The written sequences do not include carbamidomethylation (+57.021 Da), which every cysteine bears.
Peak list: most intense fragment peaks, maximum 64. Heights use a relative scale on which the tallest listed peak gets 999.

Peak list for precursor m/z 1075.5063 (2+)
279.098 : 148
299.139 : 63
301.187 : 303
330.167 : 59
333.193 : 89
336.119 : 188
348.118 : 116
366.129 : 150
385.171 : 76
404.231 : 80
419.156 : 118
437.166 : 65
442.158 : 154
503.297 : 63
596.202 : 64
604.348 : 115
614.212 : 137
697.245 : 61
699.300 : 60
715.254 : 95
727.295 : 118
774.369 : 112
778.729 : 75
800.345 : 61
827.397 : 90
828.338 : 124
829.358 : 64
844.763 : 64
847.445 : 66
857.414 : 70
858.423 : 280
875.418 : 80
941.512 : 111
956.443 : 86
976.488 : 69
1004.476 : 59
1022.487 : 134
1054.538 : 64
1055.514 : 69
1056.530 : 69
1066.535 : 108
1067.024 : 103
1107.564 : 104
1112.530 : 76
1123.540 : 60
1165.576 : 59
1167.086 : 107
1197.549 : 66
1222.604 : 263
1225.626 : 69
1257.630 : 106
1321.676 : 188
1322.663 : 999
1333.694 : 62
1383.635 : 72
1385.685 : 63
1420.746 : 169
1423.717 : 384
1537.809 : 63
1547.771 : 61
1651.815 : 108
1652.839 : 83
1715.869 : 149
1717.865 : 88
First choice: GDYYDITPGLVEYDTFPGK
Probability correct: 99%
PTMs: none
Calculated monoisotopic mass: 2148.9892 Da
Share of listed intensity explained: 38%
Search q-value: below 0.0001
Residues the ladder does not order: G1-Y3, G9-L10, Y13-F16, P17-K19
Assigned peaks: y3 = 301.187 | internal DIT = 330.167 | b3 = 336.119 | b5-H2O = 596.202 | b5 = 614.212 | a6 = 699.300 | b6 = 727.295 | a7 = 800.345 | y7 = 827.397 | b7 = 828.338 | y8 = 956.443 | y9 = 1055.514 | y11 = 1225.626 | y12 = 1322.663 | y13 = 1423.717 | y15 = 1651.815

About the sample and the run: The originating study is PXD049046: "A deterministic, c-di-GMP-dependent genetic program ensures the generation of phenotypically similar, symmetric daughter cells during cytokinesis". The sample comes from Myxococcus xanthus. Recorded for this sample: material: cells; treatment: biotin 100 µM and cephalexin 35 µg/ml; time: 4 h; medium: 1% CTT liquid medium; extract: streptavidin enrichment of biotinylated proteins, on-bead tryptic digest. The digestion used trypsin. The peptide ions were fragmented by HCD; the mass spectrometer was Orbitrap Exploris 480.